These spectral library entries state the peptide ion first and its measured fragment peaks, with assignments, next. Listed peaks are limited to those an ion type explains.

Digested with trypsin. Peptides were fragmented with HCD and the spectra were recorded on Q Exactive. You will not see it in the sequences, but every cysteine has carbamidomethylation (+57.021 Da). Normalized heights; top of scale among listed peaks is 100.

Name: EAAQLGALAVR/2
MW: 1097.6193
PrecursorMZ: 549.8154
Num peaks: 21
84.045 7 imm(E-H2O)
86.097 24 imm(L/I)
101.071 19 imm(Q)
102.055 6 a1
173.091 14 a2
175.118 17 y1
183.075 10 b2-H2O
200.102 30 internal AQ
201.086 17 b2
254.112 13 b3-H2O
271.139 17 internal AAQ
274.186 5 y2
345.223 11 y3
382.170 20 b4-H2O
400.181 7 b4
458.305 13 y4
529.343 11 y5
586.364 100 y6
699.447 57 y7
827.507 18 y8
898.538 11 y9
Confidence: 99%

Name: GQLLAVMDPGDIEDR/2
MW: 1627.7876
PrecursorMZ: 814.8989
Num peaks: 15
169.060 7 b2-NH3
175.118 22 y1
186.087 46 b2
227.175 8 internal LL
299.170 47 b3
412.255 8 b4
483.291 13 b5
532.272 11 y4
582.363 10 b6
801.370 100 y7
916.395 22 y8
1047.436 42 y9
1146.504 33 y10
1217.543 38 y11
1330.629 13 y12
Confidence: 99%

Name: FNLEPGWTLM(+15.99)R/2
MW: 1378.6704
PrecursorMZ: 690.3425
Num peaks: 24
102.055 5 imm(E)
120.080 48 imm(F)
175.118 10 y1
215.138 4 internal TL
228.133 8 internal NL
234.123 5 a2
243.133 9 internal LE
245.092 8 b2-NH3
262.117 87 b2
357.175 7 internal NLE
358.172 5 b3-NH3
375.201 29 b3
438.721 21 y7++
476.250 4 a4
487.214 5 b4-NH3
504.243 9 b4
536.284 8 y4
779.389 4 y6
812.437 65 y7-CH4SO
876.435 100 y7
941.480 7 y8-CH4SO
1005.474 12 y8
1054.561 5 y9-CH4SO
1118.560 8 y9
Confidence: 99%